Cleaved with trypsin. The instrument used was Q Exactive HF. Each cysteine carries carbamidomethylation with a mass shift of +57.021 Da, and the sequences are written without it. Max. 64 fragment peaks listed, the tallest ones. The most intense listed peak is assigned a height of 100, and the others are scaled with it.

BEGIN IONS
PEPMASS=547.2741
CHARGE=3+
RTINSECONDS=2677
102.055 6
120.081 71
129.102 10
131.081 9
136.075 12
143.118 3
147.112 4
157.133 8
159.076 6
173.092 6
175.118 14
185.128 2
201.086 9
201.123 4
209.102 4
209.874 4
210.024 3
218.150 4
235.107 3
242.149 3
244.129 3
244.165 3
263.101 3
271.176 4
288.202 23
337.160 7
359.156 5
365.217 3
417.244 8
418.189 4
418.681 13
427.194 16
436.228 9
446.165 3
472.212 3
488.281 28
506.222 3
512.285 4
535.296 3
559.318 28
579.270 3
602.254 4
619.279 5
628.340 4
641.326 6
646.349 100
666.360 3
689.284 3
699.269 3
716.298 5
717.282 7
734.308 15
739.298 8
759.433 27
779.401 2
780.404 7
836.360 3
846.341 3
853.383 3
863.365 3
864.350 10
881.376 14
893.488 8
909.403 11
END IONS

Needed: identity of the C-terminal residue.
Arginine (R).

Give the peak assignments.
immonium E (102.055), immonium F (120.081), int(SA-CO) (131.081), int(SA) (159.076), int(AE-CO) (173.092), y1 (175.118), int(AE) (201.086), int(IS) (201.123), a2 (235.107), int(DK) (244.129), b2 (263.101), y2-NH3 (271.176), y2 (288.202), int(DKD) (359.156), y3 (417.244), y4 (488.281), b4 (506.222), y5 (559.318), y6-H2O (628.340), y6 (646.349), b7-H2O (716.298), b7-NH3 (717.282), b7 (734.308), y7 (759.433), a8 (853.383), b8-H2O (863.365), b8-NH3 (864.350), b8 (881.376)

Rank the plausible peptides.
FDKDGNGFISAAELR - almost certain, 99%

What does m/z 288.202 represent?
The ion y2 gives the peak at m/z 288.202; it corresponds to the last 2 residues (LR), charge 1+.

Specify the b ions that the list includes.
b2, b4, b7 and b8.